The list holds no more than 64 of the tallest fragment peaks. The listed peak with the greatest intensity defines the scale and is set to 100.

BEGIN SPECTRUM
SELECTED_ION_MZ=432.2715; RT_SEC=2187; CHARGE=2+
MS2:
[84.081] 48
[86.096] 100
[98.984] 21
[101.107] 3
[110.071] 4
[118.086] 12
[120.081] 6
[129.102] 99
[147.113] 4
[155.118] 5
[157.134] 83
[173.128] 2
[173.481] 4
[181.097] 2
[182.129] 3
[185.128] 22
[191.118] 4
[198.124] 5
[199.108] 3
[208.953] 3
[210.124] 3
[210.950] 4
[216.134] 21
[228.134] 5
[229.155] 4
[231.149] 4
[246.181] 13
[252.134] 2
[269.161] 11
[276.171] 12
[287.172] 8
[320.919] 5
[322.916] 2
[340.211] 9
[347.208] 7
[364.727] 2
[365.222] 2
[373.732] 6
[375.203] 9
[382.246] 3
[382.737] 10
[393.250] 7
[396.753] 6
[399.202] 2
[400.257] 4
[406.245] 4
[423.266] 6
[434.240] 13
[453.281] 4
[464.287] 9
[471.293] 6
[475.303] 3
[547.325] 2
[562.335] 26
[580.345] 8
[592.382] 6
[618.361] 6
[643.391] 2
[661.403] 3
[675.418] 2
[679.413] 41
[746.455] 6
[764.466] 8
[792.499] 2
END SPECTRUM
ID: ALSKAFKV
Certainty: 0.99
Alternative assignments: none
Formula: C41H70N10O10
Intensity explained: 66%
Cleavages seen: 7 of 7
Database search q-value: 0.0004
Organism: Homo sapiens
Measured neutral mass: 862.528 Da
Order not shown by the fragments: none
Interpreted peaks:
118.086 → y(1)
246.181 → y(2)
393.250 → y(3)
464.287 → y(4)
592.382 → y(5)
679.413 → y(6)
340.211 → y(6)^2
792.499 → y(7)
396.753 → y(7)^2
185.128 → b(2)
400.257 → b(4)
471.293 → b(5)
618.361 → b(6)
746.455 → b(7)
373.732 → b(7)^2
229.155 → y(2)-17
661.403 → y(6)-18
382.246 → b(4)-18
453.281 → b(5)-18
364.727 → b(7)-18^2
365.222 → b(7)-17^2
157.134 → a(2)
423.266 → p-18^2
198.124 → int(SK-18)
216.134 → int(SK)
269.161 → int(SKA-18)
276.171 → int(FK)
287.172 → int(SKA)
347.208 → int(KAF)
434.240 → int(SKAF)
475.303 → int(KAFK)
84.081 → imm(K-17)
86.096 → imm(L/I)
101.107 → imm(K)
120.081 → imm(F)

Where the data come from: The sample is from Homo sapiens. Recorded for this sample: run type: fraction series; strain: SK-N-MC expressing HLA-A*02:01; material: cells; health: Ewing sarcoma; treatment: interferon gamma; dose: 100 IU/mL; time: 24 h; extract: HLA class I peptides (bb7.2 immunoprecipitation); fraction: 7. Prep note: protease digestion skipped. Acquired on Orbitrap Fusion with HCD.